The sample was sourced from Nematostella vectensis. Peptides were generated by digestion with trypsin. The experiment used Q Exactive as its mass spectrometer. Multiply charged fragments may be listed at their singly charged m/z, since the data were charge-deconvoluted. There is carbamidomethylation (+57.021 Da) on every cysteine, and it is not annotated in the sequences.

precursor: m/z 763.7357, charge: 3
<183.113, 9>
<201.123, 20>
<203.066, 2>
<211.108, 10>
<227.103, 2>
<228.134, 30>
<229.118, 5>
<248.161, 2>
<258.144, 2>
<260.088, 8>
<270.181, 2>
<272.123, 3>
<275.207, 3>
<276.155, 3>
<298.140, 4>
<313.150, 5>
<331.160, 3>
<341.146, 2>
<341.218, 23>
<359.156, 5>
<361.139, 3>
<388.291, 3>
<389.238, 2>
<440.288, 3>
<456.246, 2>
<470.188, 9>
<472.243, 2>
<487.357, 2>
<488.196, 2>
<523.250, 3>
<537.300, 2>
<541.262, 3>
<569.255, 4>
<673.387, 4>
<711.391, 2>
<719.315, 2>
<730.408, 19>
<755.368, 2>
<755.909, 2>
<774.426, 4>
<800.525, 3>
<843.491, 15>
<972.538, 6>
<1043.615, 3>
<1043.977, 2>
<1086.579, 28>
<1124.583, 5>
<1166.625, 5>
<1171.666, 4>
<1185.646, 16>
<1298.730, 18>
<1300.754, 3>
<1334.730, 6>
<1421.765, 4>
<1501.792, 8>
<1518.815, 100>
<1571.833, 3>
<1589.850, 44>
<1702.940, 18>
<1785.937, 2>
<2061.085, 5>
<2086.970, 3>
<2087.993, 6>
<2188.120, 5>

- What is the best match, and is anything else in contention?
  EVSDGVIAPSYQNEALEVLKK
Probability correct: 99%

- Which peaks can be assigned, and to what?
  201.123 a2, 203.066 internal-SD, 211.108 b2-H2O, 229.118 b2, 260.088 internal-SDG, 270.181 internal-GVI, 272.123 internal-DGV, 275.207 y2, 298.140 b3-H2O, 341.218 internal-GVIA, 359.156 internal-VSDG, 388.291 y3, 470.188 b5-H2O, 487.357 y4, 488.196 b5, 569.255 b6-H2O, 711.391 y12++, 800.525 y7, 1043.615 y9, 1171.666 y10, 1334.730 y11, 1421.765 y12, 1501.792 y13-NH3, 1518.815 y13, 1571.833 y14-H2O, 1589.850 y14, 1702.940 y15, 2061.085 y19